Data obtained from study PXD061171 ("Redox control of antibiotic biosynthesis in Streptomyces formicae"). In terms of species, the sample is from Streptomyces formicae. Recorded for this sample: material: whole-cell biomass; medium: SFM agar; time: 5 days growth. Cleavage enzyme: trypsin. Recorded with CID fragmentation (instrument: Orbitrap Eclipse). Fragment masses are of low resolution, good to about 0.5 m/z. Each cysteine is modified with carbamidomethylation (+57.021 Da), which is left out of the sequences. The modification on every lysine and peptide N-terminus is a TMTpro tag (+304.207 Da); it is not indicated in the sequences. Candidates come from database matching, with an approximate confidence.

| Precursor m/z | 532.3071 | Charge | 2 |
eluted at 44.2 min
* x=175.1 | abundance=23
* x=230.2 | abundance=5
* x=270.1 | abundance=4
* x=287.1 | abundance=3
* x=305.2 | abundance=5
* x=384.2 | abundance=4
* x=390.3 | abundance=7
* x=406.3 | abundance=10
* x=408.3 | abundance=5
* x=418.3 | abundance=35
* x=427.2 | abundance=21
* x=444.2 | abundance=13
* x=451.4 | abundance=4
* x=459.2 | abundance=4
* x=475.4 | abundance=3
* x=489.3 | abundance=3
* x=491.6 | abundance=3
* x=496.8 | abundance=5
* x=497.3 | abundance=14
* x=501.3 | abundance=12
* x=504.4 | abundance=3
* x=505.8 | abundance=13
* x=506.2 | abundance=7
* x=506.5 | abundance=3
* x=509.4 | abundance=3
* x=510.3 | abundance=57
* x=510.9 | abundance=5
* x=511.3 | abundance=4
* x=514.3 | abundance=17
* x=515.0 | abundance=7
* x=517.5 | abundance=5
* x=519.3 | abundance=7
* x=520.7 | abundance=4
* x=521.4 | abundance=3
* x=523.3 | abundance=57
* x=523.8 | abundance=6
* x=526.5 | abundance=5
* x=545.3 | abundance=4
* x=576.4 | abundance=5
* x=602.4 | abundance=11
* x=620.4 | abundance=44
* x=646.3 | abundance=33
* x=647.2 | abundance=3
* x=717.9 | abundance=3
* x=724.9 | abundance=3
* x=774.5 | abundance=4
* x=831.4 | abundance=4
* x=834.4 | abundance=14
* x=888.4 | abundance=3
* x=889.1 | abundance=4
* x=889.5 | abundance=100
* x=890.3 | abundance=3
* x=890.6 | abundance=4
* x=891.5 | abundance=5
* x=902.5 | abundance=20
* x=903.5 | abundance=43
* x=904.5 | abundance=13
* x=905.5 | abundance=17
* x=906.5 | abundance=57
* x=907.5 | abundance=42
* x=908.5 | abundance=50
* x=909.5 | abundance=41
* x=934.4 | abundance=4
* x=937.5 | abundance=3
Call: ITTPGDR, 0.99
Chemical formula: C39[13C]7H79N11[15N]2O15; Theoretical neutral mass: 1062.5994 Da; Matched intensity: 40%; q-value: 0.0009; From protein: Aminopeptidase N (KY5_1178, A0A291Q3X4); Species: Streptomyces formicae; Precursor neutral mass: 1062.600 Da
Fragment matches:
- b6, 889.5
- p-H2O++, 523.3
- b3, 620.4
- b1, 418.3
- y6, 646.3
- y1, 175.1
- y4-NH3, 427.2
- y4, 444.2
- b2-H2O, 501.3
- b3-H2O, 602.4
- b2, 519.3
- a1, 390.3
- y5, 545.3
- b5, 774.5
- y6 M+1, 647.2